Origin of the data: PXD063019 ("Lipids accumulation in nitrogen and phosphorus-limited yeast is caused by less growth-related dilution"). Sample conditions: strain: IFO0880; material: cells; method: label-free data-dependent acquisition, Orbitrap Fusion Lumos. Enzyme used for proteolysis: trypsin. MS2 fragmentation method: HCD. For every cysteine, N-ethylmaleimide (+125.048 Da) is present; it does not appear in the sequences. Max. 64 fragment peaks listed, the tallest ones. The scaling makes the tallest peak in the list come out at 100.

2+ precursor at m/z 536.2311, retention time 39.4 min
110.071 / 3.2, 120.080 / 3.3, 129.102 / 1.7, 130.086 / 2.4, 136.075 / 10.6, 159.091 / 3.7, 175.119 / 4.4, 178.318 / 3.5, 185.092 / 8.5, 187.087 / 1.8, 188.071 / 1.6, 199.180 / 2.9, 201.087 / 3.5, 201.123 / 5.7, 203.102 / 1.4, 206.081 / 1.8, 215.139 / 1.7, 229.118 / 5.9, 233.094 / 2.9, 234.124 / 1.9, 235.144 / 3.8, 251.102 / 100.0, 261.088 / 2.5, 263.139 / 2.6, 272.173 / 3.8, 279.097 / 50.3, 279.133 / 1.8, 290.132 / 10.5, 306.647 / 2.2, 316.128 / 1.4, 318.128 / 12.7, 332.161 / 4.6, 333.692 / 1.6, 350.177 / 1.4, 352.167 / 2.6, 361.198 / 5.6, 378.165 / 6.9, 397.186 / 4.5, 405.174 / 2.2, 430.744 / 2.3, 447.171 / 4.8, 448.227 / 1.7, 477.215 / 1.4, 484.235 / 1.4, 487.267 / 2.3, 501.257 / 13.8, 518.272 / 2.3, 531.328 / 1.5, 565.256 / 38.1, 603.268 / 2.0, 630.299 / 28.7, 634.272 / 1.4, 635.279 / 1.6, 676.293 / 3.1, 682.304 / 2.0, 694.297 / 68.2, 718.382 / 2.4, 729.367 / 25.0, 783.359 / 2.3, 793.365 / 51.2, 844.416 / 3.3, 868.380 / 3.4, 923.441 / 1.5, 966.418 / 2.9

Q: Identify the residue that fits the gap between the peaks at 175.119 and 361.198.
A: The difference is 186.079, which corresponds to tryptophan (W), residue mass 186.079.

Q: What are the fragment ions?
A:
ion	m/z
a2	251.10
y5	694.30
y6	793.37
b2	279.10
y4	565.26
y5-CH4SO	630.30
y6-CH4SO	729.37
y4-CH4SO	501.26
imm(Y)	136.08
b3	378.17
int(VE)	229.12
int(VE-CO)	201.12
y2	361.20
y6++	397.19
y1	175.12
int(YV-CO)	235.14
imm(W)	159.09
y5-H2O	676.29
int(YV)	263.14
b2-H2O	261.09

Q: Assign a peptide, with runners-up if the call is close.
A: DYVEGM(+15.99)WR
Conf.: very strong, 98%
Other possibilities: -

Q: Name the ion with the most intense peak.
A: That's a2 at m/z 251.102, in other words the first 2 residues (DY), charge 1+, minus CO.

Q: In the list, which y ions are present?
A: y1, y2, y4, y5 and y6.